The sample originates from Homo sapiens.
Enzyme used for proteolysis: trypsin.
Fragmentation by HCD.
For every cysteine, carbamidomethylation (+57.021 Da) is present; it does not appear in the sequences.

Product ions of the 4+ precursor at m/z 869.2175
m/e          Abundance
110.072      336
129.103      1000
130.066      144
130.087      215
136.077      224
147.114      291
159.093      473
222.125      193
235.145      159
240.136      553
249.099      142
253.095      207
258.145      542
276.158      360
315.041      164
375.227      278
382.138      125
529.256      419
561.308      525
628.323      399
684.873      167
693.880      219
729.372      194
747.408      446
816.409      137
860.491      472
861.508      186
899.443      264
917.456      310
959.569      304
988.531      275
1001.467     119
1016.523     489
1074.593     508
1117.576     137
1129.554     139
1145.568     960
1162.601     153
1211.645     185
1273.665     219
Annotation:
  110.072 Imm-H
  129.103 y1-H2O+
  130.087 y1-NH3+
  136.077 Imm-Y
  147.114 y1+
  159.093 Imm-W
  253.095 int HD
  258.145 y2-H2O+
  276.158 y2+
  375.227 y3+
  382.138 int EHD
  529.256 b4+
  561.308 y4+
  628.323 b5+
  684.873 b12-H2O++
  693.880 b12++
  729.372 b6+
  747.408 y6+
  816.409 b7+
  860.491 y7+
  899.443 b8-H2O+
  917.456 b8+
  959.569 y8+
  988.531 a9+
  1016.523 b9+
  1074.593 y9+
  1117.576 a10+
  1145.568 b10+
  1211.645 y10+
  1273.665 b11+
Candidate: RGWEVTSTVEKIKIYTLEEHDVLSVWVEK
Probability correct: 99%
Lower-ranked matches: none found
PTMs: none; Elemental formula: C159H249N39O48; Share of listed intensity explained: 85%; Source protein: Acetyl-coenzyme A thioesterase (ACOT12, Q8WYK0); Protein positions: 366-394; Stretches of unproven order: R1-E4, K13-E19, S24-V25